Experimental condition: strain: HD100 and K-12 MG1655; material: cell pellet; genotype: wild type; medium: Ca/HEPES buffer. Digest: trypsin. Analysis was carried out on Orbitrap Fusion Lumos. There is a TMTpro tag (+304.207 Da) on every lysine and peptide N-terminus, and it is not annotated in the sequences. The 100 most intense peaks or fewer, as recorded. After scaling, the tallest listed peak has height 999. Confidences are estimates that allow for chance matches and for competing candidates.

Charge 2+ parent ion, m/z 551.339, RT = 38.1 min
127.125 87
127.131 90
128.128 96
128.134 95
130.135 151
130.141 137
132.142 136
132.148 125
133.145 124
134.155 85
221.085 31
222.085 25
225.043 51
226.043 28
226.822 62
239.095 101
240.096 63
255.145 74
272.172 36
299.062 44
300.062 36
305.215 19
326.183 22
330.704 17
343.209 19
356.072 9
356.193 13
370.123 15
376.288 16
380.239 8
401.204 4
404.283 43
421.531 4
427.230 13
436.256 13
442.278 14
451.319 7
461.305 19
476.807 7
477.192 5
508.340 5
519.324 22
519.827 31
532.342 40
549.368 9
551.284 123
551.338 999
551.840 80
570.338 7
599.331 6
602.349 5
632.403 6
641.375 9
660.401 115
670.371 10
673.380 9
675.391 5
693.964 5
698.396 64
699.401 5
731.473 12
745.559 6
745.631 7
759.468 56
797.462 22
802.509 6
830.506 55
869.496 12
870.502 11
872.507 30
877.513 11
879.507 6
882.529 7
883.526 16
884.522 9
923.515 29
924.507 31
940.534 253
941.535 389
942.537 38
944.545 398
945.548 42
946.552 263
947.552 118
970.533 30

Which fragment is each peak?
| m/z | ion |
|---|---|
| 272.17 | y2 |
| 343.21 | y3 |
| 442.28 | y4 |
| 570.34 | y5 |
| 641.38 | y6 |
| 698.40 | y7 |
| 404.28 | b1 |
| 461.31 | b2 |
| 532.34 | b3 |
| 660.40 | b4 |
| 759.47 | b5 |
| 830.51 | b6 |
| 255.15 | y2-NH3 |
| 326.18 | y3-NH3 |
| 376.29 | a1 |
| 632.40 | a4 |
| 731.47 | a5 |
| 802.51 | a6 |
| 551.34 | parent 2+ |
| 356.19 | GAQV internal |
| 305.22 | intact tag |
| 127.13 | tag reporter |
| 127.13 | tag reporter |
| 128.13 | tag reporter |
| 128.13 | tag reporter |
| 130.14 | tag reporter |
| 130.14 | tag reporter |
| 132.14 | tag reporter |
| 132.15 | tag reporter |
| 133.15 | tag reporter |
| 134.16 | tag reporter |
| 551.84 | parent 2+ iso1 |
| 699.40 | y7 iso1 |

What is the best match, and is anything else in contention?
VGAQVAPR, probability 0.99

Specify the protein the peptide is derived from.
Formimidoylglutamase (hutG, Q6MM35), residues 63 to 70.

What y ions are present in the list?
y2, y3, y4, y5, y6 and y7.